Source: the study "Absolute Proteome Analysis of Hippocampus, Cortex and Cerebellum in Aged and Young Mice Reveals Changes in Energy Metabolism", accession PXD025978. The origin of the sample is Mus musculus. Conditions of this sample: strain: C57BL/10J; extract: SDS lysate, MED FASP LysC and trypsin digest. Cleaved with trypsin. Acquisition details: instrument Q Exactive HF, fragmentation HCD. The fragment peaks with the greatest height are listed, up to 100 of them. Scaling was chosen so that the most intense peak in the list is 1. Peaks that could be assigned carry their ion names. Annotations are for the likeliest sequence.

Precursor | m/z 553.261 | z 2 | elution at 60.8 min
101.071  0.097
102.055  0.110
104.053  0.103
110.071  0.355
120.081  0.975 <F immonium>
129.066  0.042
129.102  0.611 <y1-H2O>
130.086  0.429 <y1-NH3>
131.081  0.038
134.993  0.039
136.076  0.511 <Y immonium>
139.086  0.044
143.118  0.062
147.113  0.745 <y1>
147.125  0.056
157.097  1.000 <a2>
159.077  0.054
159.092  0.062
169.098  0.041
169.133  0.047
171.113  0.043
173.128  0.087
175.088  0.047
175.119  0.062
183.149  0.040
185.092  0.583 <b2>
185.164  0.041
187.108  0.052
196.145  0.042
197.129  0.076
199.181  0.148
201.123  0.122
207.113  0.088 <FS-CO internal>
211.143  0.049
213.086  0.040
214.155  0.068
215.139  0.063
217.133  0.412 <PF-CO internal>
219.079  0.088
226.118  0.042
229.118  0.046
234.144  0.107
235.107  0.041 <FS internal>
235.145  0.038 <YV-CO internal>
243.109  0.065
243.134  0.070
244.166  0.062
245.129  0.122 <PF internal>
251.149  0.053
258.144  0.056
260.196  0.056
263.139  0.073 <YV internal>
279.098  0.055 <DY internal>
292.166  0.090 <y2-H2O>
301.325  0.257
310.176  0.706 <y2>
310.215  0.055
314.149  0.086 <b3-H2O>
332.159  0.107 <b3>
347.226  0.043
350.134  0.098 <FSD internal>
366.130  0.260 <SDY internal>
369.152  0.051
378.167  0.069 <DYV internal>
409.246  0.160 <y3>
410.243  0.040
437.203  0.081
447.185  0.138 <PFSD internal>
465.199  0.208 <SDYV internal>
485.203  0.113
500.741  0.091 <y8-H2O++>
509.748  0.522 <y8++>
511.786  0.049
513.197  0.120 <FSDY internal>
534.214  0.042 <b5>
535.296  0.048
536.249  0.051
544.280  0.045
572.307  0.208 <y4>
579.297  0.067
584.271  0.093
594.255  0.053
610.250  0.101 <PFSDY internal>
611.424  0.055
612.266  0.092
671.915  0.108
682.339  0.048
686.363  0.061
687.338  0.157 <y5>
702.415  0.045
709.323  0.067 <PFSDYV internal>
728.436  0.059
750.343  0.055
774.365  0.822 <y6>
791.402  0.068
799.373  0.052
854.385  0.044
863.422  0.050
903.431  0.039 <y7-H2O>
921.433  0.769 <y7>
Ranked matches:
* SPFSDYVYK, 0.99
PTMs: none; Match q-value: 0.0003; Species: Mus musculus; Neutral mass: 1104.507 Da; Stretches of unproven order: none